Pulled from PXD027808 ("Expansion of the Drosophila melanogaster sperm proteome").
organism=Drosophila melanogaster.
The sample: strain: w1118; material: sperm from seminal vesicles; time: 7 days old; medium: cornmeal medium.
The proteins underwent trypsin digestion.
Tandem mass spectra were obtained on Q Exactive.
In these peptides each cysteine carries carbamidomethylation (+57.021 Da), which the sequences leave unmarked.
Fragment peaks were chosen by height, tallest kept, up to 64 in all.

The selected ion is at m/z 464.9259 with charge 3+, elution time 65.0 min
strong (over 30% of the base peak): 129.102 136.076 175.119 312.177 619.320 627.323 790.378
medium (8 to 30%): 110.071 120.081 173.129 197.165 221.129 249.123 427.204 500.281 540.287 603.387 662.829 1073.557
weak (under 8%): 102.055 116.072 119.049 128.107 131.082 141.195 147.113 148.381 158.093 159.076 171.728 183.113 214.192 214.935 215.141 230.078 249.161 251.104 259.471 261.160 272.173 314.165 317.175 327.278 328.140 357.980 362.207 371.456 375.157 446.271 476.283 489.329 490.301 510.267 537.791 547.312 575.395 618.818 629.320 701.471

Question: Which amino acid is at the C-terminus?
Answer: R, arginine.

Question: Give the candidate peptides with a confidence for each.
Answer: KITFLYSLDHR (confidence 99%)

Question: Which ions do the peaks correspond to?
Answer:
immonium H: 110.071
immonium F: 120.081
immonium Y: 136.076
y1-NH3: 158.093
y1: 175.119
a2: 214.192
IT internal: 215.141
TF-CO internal: 221.129
TF internal: 249.123
YS internal: 251.104
FL internal: 261.160
y2: 312.177
y5 2+: 314.165
ITF internal: 362.207
y3: 427.204
b4: 490.301
y4: 540.287
a5: 575.395
b5: 603.387
y5: 627.323
y6: 790.378